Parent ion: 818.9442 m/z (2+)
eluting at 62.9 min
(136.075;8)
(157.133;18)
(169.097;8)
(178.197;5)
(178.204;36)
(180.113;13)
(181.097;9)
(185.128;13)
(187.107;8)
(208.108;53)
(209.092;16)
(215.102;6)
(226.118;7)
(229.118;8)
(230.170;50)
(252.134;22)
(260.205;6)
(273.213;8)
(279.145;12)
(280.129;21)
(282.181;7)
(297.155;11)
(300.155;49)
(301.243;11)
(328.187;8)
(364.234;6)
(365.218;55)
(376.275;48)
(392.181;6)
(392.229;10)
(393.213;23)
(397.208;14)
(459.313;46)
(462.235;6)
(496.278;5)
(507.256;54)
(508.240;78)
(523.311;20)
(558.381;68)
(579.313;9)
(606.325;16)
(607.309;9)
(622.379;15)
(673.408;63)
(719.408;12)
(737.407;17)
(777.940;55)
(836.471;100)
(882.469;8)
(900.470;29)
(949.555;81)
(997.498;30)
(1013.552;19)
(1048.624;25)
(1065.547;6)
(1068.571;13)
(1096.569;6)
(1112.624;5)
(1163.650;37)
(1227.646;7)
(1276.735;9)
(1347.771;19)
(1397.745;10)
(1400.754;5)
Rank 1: QPALDVLYDVM[+15.9949]K[+229.1629]
Confidence: near certain, 99%
PTMs: oxidation on M11 and a TMT 6/10/11-plex tag on K12 | Precursor mass error: -0.4 ppm | Matched intensity: 74% | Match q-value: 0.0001 | Species: Mus musculus | Order not shown by the fragments: Q1-P2, L7-D9
Identified fragments:
376.275: y1+
523.311: y2+
622.379: y3+
1013.552: y6+
1112.624: y7+
1227.646: y8+
226.118: b2+
297.155: b3+
459.313: y2-CH4SO+
558.381: y3-CH4SO+
673.408: y4-CH4SO+
836.471: y5-CH4SO+
949.555: y6-CH4SO+
1048.624: y7-CH4SO+
1163.650: y8-CH4SO+
1276.735: y9-CH4SO+
1347.771: y10-CH4SO+
208.108: b2-H2O+
209.092: b2-NH3+
279.145: b3-H2O+
280.129: b3-NH3+
392.229: b4-H2O+
393.213: b4-NH3+
507.256: b5-H2O+
508.240: b5-NH3+
606.325: b6-H2O+
607.309: b6-NH3+
719.408: b7-H2O+
882.469: b8-H2O+
997.498: b9-H2O+
1096.569: b10-H2O+
282.181: internal PAL
300.155: internal ALD
328.187: internal LDV
392.181: internal LYD
397.208: internal PALD
496.278: internal PALDV
136.075: immonium Y
230.170: tag ion

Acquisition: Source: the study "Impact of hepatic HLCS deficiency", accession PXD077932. Sample origin: Mus musculus. The sample: run type: fraction series; material: liver; genotype: Hlcs floxed; time: 24 h fasted; tmt mix: eGFP-injected control and iCre-injected Hlcs liver knockout; fraction: 16. The protein sample was treated with trypsin for digestion. The spectra come from Orbitrap Fusion Lumos, and fragmentation was by HCD.